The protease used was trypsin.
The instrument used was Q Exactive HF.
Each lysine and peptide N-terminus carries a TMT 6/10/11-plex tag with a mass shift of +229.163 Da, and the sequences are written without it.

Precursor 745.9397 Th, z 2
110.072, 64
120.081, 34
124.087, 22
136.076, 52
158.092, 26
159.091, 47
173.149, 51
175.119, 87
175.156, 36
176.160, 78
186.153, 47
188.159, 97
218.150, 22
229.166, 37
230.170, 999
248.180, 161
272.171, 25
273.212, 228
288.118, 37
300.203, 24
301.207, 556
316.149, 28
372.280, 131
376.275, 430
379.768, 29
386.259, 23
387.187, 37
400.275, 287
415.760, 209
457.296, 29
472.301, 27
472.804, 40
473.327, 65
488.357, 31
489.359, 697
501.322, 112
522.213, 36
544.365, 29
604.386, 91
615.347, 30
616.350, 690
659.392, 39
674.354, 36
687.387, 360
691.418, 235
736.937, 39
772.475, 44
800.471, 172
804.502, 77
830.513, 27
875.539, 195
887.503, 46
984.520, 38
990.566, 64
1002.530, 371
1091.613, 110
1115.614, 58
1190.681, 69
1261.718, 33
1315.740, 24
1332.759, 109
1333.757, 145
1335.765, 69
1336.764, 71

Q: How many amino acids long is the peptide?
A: Residue count: 10.

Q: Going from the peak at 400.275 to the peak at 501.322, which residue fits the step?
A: Difference 101.047, in line with threonine (T) (residue mass 101.048).

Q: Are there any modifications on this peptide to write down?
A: No, nothing to report.

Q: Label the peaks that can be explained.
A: 230.17 is whole tag; 489.36 is y2; 616.35 is b4; 301.21 is b1; 376.28 is y1; 1002.53 is b8; 687.39 is b5; 400.28 is b2; 691.42 is y4; 273.21 is a1; 875.54 is y6; 800.47 is b6; 372.28 is a2; 501.32 is b3; 1091.61 is y8; 604.39 is y3; 804.50 is y5; 1190.68 is y9; 473.33 is a3; 990.57 is y7; 1115.61 is b9; 887.50 is b7; 772.48 is a6; 736.94 is precursor-H2O++; 659.39 is a5; 984.52 is b8-H2O; 288.12 is int TDA; 387.19 is int VTDA; 316.15 is int VTD

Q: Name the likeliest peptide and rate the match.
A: AVTDAISDIK (prob. 99%)

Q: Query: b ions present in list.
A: b1, b2, b3, b4, b5, b6, b7, b8 and b9.